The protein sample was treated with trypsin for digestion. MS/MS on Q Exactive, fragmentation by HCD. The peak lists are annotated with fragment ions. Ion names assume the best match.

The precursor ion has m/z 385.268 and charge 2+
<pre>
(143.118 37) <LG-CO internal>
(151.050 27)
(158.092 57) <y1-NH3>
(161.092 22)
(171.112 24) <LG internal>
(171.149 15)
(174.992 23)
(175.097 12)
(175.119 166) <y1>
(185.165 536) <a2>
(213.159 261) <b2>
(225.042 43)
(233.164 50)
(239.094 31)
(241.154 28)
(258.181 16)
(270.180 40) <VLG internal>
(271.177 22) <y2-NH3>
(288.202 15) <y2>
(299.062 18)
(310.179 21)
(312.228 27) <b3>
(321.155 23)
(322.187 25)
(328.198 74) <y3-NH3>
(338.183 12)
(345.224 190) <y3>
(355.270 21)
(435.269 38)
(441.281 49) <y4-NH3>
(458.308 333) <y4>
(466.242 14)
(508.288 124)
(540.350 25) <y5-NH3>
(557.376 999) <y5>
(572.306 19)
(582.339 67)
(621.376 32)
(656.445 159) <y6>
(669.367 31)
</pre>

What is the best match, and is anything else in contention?
LVVLGIR, 0.90

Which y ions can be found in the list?
y1, y2, y3, y4, y5 and y6.